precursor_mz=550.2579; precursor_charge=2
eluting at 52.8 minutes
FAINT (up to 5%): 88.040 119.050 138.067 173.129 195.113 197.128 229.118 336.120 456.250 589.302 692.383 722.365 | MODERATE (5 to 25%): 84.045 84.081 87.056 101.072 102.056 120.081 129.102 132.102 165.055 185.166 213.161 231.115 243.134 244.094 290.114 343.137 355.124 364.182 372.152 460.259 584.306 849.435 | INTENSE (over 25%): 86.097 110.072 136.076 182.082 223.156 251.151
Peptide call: LVQDQYGNY
Certainty: 99%
Modified residues: none | Molecular formula: C49H70N12O17 | Calculated mass: 1098.4982 Da | Mass error: +2.8 ppm | Intensity explained: 44% | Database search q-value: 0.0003 | Precursor neutral mass: 1098.501 Da | Order not fixed by the main ion series: L1-V2, Q3-D4, Y6-N8
Annotated peaks:
mz,ion
136.076,imm Y
86.097,imm L/I
182.082,y1
185.166,a2
84.045,imm Q-17
101.072,imm Q
87.056,imm N
372.152,int. QDQ
213.161,b2
584.306,b5
456.250,b4
336.120,y3-17
88.040,imm D

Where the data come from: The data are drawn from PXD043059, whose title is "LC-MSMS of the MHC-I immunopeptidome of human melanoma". The sample is from Homo sapiens. The sample: extract: MHC class I immunoprecipitated peptides. The experiment did not involve protease digestion of the sample. The mass spectrometer was orbitrap.